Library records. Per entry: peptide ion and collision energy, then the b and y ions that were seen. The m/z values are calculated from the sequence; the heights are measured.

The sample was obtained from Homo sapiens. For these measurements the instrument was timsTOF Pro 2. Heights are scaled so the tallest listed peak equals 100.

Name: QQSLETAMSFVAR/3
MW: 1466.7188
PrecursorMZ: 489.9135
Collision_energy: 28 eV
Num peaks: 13
344.156 50 b3
345.224 35 y3
457.241 29 b4
492.293 44 y4
579.325 100 y5
586.283 31 b5
687.331 15 b6
710.365 63 y6
758.368 20 b7
781.403 18 y7
882.450 24 y8
889.408 10 b8
1011.493 20 y9

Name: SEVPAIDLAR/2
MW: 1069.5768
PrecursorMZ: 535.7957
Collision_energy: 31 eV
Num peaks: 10
217.082 14 b2
359.240 48 y3
474.267 58 y4
484.240 19 b5
587.351 100 y5
658.388 19 y6
712.351 33 b7
755.441 16 y7
854.509 55 y8
896.472 11 b9

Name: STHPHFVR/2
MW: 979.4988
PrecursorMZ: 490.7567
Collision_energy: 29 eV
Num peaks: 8
274.187 36 y2
326.146 29 b3
421.256 38 y3
558.315 35 y4
560.258 38 b5
655.367 100 y5
792.426 44 y6
806.394 9 b7

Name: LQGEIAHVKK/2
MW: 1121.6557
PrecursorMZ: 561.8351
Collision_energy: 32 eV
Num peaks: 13
242.150 20 b2
275.208 17 y2
374.276 17 y3
428.214 22 b4
511.335 14 y4
541.298 18 b5
582.372 13 y5
695.456 23 y6
749.394 14 b7
824.499 11 y7
848.462 18 b8
881.520 100 y8
1009.579 33 y9

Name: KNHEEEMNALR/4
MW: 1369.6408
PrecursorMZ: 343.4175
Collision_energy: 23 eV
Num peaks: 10
243.145 61 b2
288.203 67 y2
359.240 51 y3
380.204 89 b3
384.170 100 b6 2+
473.283 34 y4
509.247 64 b4
638.289 88 b5
767.332 74 b6
898.372 93 b7

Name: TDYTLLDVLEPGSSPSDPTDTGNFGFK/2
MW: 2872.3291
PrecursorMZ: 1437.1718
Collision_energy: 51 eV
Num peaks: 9
594.277 98 b5
707.361 100 b6
822.388 74 b7
885.410 27 y8
921.456 67 b8
1034.540 70 b9
1083.510 25 y10
1163.583 80 b10
1198.537 48 y11